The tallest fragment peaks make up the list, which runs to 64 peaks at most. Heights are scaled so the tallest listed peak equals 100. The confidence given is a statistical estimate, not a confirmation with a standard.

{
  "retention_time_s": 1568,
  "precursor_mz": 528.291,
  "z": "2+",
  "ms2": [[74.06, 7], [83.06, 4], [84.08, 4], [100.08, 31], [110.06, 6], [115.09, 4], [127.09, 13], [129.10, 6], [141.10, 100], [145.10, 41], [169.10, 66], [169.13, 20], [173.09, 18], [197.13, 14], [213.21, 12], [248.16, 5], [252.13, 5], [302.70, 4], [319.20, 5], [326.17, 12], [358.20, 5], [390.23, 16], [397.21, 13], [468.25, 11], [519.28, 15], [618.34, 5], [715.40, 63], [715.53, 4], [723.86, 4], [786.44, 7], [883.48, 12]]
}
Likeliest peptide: ATPAPVEAATK
Match confidence: near certain
Modified residues: none | Intensity explained: 47% | Backbone bonds with an ion: 8 of 10 | Observed mass: 1054.567 Da | Residues whose order the peaks leave open: A1-T2, T10-K11
Peaks accounted for: 715.40 [y7], 145.10 [a2], 173.09 [b2], 390.23 [y4], 519.28 [y5], 397.21 [int(APVE)], 326.17 [int(PVE)], 883.48 [y9], 468.25 [int(PVEAA)], 786.44 [y8], 74.06 [T immonium], 129.10 [y1-H2O], 252.13 [b3-H2O], 248.16 [y2], 618.34 [y6], 319.20 [y3], 358.20 [y7^2+], 84.08 [K-NH3 immonium]

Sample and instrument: organism=Microbacterium sp. LEw-1055. The sample: strain: Viu22. For digestion, trypsin was used. Acquisition was done on Q Exactive HF.